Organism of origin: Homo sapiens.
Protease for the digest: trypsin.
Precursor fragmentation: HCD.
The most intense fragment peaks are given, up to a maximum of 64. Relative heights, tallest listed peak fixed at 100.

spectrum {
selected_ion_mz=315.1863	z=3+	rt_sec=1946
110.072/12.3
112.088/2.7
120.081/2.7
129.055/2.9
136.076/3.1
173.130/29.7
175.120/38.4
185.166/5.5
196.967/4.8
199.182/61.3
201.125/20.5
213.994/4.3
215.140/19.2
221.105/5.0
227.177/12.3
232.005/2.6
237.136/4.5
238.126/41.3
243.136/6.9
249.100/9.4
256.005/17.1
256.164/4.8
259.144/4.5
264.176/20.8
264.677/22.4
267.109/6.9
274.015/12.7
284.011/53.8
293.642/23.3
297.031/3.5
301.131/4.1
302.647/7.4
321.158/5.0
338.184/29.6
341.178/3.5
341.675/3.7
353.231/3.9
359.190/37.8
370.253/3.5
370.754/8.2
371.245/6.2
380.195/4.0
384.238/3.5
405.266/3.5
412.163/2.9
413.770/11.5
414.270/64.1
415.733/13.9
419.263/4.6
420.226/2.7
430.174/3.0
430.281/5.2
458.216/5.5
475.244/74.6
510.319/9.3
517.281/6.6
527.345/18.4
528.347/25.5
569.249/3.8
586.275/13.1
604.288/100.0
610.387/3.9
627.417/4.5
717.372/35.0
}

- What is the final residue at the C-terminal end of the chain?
  Arginine, symbol R.

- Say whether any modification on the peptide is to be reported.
  No, none to report.

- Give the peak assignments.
  y(1) +R = 175.120; y(2) +Y = 338.184; y(3) +H = 475.244; y(3)++ = 238.126; y(4) +E = 604.288; y(4)++ = 302.647; y(5) +L = 717.372; y(5)++ = 359.190; y(6)++ +L = 415.733; b(2) +LL = 227.177; y(2)-NH3 = 321.158; y(3)-NH3 = 458.216; y(4)-H2O = 586.275; y(4)-H2O++ = 293.642; a(2) = 199.182; LE-CO internal = 215.140; LE internal = 243.136; EH-H2O internal = 249.100; EH internal = 267.109; HY internal = 301.131; LEH internal = 380.195; EHY-H2O internal = 412.163; EHY internal = 430.174; H immonium = 110.072; R-NH3 immonium = 112.088; Y immonium = 136.076

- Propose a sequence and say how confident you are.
  LLLEHYR (very high)

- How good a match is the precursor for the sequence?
  Calculated m/z: 315.1835; error: +8.9 ppm.

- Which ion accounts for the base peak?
  The peak at m/z 604.288 belongs to y(4), i.e. the last 4 residues (EHYR), charge 1+.

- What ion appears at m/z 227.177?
  The signal at m/z 227.177 is annotated b(2): the first 2 residues (LL), charge 1+.